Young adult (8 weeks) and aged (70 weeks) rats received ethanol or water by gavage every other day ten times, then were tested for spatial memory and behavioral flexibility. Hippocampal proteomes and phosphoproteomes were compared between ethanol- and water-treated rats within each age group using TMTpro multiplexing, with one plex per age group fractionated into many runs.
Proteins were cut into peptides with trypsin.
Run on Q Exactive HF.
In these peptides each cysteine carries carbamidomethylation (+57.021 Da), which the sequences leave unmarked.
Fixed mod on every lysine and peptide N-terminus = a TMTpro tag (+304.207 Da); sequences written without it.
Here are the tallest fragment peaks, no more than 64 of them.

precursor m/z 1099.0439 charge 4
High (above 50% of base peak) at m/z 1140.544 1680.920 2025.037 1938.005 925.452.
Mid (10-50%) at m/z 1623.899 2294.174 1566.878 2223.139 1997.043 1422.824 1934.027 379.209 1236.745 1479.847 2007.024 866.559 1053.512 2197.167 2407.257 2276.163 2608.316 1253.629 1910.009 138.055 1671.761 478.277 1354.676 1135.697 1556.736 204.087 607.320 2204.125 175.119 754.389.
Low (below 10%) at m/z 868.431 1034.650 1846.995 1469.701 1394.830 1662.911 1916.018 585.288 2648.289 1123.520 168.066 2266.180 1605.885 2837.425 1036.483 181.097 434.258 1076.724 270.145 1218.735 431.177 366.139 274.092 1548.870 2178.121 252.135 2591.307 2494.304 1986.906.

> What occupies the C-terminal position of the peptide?
R, that is, arginine.

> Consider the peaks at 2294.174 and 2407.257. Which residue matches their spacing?
gap=113.083; residue=leucine or isoleucine (L/I); residue mass=113.084

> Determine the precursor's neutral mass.
4392.146 Da = 4 × (m/z − 1.00728).

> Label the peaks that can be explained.
y1 +R at 175.119; y3 +GF at 379.209; y4 +V at 478.277; y5 +E at 607.320; y6 +F at 754.389; y7 +N at 868.431; y8 +G at 925.452; y9 +Q at 1053.512; y10 +S at 1140.544; y11 +I at 1253.629; y12 +T at 1354.676; y13 +D at 1469.701; y14 +S at 1556.736; y15 +D at 1671.761; y18 +SDI at 1986.906; b1 +E at 434.258; b2 +K at 866.559; b4 +PA at 1034.650; b5 +T at 1135.697; b6 +T at 1236.745; b7 +W at 1422.824; b8 +G at 1479.847; b9 +S at 1566.878; b10 +G at 1623.899; b11 +G at 1680.920; b13 +PC at 1938.005; b14 +S at 2025.037; b16 +PT at 2223.139; b17 +A at 2294.174; b18 +L at 2407.257; b19 +S at 2494.304; b22 +DID at 2837.425; y9-17 at 1036.483; y10-17 at 1123.520; b6-18 at 1218.735; b9-18 at 1548.870; b10-18 at 1605.885; b11-18 at 1662.911; b14-18 at 2007.024; b17-18 at 2276.163; b20-18 at 2591.307; a7 at 1394.830; a13 at 1910.009; a14 at 1997.043; a17 at 2266.180; internal PAT-18 at 252.135; internal PAT at 270.145; internal SDID at 431.177; internal PTALSD at 585.288

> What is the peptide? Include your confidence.
EKPATTWGSGGPCSPTALSDIDSDTISQGNFEVGFR (99%)

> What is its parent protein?
Kinase non-catalytic C-lobe domain-containing protein 1 (Kndc1, D4A8Q2), residues 986 to 1021; it is shared, with other genes numbering 1.

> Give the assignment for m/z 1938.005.
The signal at m/z 1938.005 is annotated b13: the first 13 residues (EKPATTWGSGGPC), charge 1+.

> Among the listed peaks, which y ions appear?
y1, y3, y4, y5, y6, y7, y8, y9, y10, y11, y12, y13, y14, y15 and y18.